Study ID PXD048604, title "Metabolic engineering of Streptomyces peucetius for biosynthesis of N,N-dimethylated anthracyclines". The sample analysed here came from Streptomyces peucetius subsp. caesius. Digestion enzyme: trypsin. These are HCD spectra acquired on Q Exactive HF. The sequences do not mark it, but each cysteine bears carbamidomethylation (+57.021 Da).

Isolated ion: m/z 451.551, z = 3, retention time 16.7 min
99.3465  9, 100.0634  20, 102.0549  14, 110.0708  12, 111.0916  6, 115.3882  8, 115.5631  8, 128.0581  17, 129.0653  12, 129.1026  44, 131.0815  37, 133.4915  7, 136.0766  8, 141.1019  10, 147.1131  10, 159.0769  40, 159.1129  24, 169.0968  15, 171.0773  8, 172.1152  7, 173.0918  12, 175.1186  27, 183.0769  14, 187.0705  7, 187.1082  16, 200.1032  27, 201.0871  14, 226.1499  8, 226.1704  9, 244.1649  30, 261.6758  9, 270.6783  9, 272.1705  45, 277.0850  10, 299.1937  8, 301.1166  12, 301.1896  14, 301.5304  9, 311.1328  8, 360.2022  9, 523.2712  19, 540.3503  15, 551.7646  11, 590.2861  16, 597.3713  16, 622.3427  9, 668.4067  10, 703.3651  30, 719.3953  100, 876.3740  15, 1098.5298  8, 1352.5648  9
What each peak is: y1 = 175.1186, y2 = 272.1705, y4 = 523.2712, y5 = 622.3427, y6 = 719.3953, y6++ = 360.2022, b2 = 187.1082, b2-H2O = 169.0968, a2 = 159.1129, ADN internal = 301.1166, immonium H = 110.0708
Assignment: VSADNM(+15.99)PVNHPR
ID confidence: 0.99
Modified residues: oxidation on M6
Calculated mass: 1351.6303 Da
Explained intensity: 33%
Protein match: Tricorn protease homolog (OGH68_11550, A0ABY6I7V6)
Position in protein: 38-49
Protein's organism: Streptomyces peucetius
Measured neutral mass: 1351.631 Da
Order taken from the database: V1-S2, A3-M6, N9-H10